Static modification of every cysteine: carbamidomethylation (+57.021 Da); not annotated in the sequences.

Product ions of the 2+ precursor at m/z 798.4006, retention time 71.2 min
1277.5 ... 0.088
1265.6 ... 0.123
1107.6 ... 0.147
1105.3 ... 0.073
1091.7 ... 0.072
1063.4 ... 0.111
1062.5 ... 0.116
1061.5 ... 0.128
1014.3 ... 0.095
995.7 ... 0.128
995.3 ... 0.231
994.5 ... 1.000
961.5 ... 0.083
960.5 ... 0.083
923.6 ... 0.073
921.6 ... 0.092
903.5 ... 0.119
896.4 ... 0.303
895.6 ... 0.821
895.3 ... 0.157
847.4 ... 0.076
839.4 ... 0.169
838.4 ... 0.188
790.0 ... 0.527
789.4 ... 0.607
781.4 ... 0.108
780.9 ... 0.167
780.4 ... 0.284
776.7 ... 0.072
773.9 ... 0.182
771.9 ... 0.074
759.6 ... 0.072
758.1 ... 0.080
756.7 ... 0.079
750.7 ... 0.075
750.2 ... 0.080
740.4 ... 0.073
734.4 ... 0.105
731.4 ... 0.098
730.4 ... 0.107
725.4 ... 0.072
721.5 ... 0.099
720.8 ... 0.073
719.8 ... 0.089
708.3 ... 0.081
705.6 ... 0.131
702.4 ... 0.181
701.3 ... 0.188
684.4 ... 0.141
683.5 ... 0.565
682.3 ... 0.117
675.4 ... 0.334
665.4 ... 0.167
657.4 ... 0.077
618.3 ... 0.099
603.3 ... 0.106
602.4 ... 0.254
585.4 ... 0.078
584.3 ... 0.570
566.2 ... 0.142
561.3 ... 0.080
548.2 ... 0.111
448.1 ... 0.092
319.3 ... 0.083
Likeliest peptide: GATTGTIVGYNLESGR (confident)
Formula: C67H110N20O25; Theoretical neutral mass: 1594.7951 Da; Precursor mass error: -5.3 ppm; Backbone bonds with an ion: 9 of 15; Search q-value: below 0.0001; Source protein: Thioredoxin domain-containing protein (AB1Y20_017319, A0AB34JM49); Protein's organism: Prymnesium parvum; Neutral mass: 1594.787 Da
Peaks accounted for:
1277.5 ... 0.088 = ?
1265.6 ... 0.123 = y12
1107.6 ... 0.147 = y10
1105.3 ... 0.073 = ?
1091.7 ... 0.072 = ?
1063.4 ... 0.111 = ?
1062.5 ... 0.116 = ?
1061.5 ... 0.128 = ?
1014.3 ... 0.095 = ?
995.7 ... 0.128 = ?
995.3 ... 0.231 = y9 iso1
994.5 ... 1.000 = y9
961.5 ... 0.083 = ?
960.5 ... 0.083 = ?
923.6 ... 0.073 = ?
921.6 ... 0.092 = b10
903.5 ... 0.119 = b10-H2O
896.4 ... 0.303 = y8 iso1
895.6 ... 0.821 = y8
895.3 ... 0.157 = ?
847.4 ... 0.076 = ?
839.4 ... 0.169 = ?
838.4 ... 0.188 = y7
790.0 ... 0.527 = ?
789.4 ... 0.607 = parent-H2O^2+
781.4 ... 0.108 = ?
780.9 ... 0.167 = ?
780.4 ... 0.284 = ?
776.7 ... 0.072 = ?
773.9 ... 0.182 = ?
771.9 ... 0.074 = ?
759.6 ... 0.072 = ?
758.1 ... 0.080 = ?
756.7 ... 0.079 = ?
750.7 ... 0.075 = ?
750.2 ... 0.080 = ?
740.4 ... 0.073 = b9-H2O
734.4 ... 0.105 = y14^2+
731.4 ... 0.098 = ?
730.4 ... 0.107 = a9
725.4 ... 0.072 = y14-H2O^2+
721.5 ... 0.099 = ?
720.8 ... 0.073 = ?
719.8 ... 0.089 = ?
708.3 ... 0.081 = ?
705.6 ... 0.131 = ?
702.4 ... 0.181 = ?
701.3 ... 0.188 = b8
684.4 ... 0.141 = b8-H2O iso1
683.5 ... 0.565 = b8-H2O
682.3 ... 0.117 = ?
675.4 ... 0.334 = y6
665.4 ... 0.167 = ?
657.4 ... 0.077 = y6-H2O
618.3 ... 0.099 = ?
603.3 ... 0.106 = b7 iso1
602.4 ... 0.254 = b7
585.4 ... 0.078 = b7-H2O iso1
584.3 ... 0.570 = b7-H2O
566.2 ... 0.142 = ?
561.3 ... 0.080 = y5
548.2 ... 0.111 = ?
448.1 ... 0.092 = ?
319.3 ... 0.083 = y3

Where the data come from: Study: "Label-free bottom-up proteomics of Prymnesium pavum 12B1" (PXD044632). Derived from Prymnesium parvum. Conditions of this sample: strain: 12B1; material: lyophilized cell pellet; extract: tryptic peptides (urea/SDS lysate). The protease used was trypsin. Which instrument and fragmentation? Orbitrap Fusion and CID. Fragment masses are of low resolution, good to about 0.5 m/z.